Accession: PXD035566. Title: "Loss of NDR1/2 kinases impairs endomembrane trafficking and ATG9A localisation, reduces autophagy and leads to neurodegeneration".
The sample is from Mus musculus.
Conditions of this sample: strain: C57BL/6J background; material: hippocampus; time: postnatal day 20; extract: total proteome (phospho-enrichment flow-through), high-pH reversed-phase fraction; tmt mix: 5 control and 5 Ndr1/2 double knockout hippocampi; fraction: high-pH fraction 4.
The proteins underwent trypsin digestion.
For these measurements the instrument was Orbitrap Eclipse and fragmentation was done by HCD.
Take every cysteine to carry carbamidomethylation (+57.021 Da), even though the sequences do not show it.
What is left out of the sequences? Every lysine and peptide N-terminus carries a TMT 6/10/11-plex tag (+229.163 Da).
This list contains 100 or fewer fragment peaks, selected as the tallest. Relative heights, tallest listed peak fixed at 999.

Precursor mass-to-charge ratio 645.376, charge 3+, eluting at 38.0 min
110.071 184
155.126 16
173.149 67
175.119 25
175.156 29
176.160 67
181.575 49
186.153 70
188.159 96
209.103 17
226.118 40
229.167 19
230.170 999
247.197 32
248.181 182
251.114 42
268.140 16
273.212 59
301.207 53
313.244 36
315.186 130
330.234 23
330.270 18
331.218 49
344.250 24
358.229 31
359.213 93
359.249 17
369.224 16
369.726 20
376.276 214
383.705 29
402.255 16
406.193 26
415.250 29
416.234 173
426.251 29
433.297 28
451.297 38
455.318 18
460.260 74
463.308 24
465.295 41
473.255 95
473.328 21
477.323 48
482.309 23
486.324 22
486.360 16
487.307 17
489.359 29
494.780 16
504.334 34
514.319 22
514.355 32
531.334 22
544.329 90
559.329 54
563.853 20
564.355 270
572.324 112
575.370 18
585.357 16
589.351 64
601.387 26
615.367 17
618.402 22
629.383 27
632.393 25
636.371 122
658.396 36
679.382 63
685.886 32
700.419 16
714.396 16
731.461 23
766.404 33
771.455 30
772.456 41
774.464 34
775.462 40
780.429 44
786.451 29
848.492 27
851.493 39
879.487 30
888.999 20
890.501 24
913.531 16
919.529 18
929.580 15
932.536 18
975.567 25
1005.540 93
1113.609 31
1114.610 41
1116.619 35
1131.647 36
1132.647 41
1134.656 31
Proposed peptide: ADGVKPQTN(deam)STK
Estimated probability: 99%
Modifications: deamidation on N9
Explained intensity: 45%
Bonds covered: 10 of 11
Annotation: {"cleaved tag": 230.170, "y3": 564.355, "y1": 376.276, "b2": 416.234, "b4": 572.324, "b3": 473.255, "y7": 1005.540, "a4": 544.329, "y4": 679.382, "a1": 273.212, "b1": 301.207, "y2": 477.323, "y5": 780.429, "b5^2": 465.295, "int(GVK)": 514.355, "b9^2": 685.886, "int(DGVK)": 629.383, "y1-17": 359.249, "b5": 929.580}